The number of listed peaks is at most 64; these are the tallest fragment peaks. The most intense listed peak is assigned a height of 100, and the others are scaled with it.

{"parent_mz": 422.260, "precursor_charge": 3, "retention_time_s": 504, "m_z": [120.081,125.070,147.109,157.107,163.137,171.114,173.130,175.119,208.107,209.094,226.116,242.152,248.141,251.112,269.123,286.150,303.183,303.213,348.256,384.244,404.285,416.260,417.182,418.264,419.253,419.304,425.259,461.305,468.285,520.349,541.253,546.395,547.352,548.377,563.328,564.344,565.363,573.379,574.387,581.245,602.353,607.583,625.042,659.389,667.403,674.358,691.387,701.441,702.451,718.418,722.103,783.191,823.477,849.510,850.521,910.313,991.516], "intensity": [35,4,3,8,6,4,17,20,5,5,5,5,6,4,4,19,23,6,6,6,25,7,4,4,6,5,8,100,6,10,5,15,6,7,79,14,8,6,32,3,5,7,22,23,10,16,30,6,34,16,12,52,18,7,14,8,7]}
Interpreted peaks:
m/z 175.119: y1
m/z 303.183: y2
m/z 416.260: y3
m/z 563.328: y4
m/z 691.387: y5
m/z 404.285: b1
m/z 461.305: b2
m/z 574.387: b3
m/z 702.451: b4
m/z 849.510: b5
m/z 157.107: y1-H2O
m/z 286.150: y2-NH3
m/z 674.358: y5-NH3
m/z 546.395: a3
m/z 171.114: GL internal
m/z 120.081: F immonium
Interpretation: (tmtpro)-VGLQFLQR
Estimated confidence: very high
Also possible: none found
Calculated monoisotopic mass: 1263.7624 Da
Bond coverage: 7 of 7
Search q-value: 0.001
Protein: Sterol 26-hydroxylase, mitochondrial (CYP27A1, Q02318)
Residues: 522-529
Organism: Homo sapiens
Measured neutral mass: 1263.758 Da
Order not shown by the fragments: none

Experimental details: The sample analysed here came from Homo sapiens. Proteolysis was carried out with trypsin. Spectra were recorded on Orbitrap Astral using HCD fragmentation.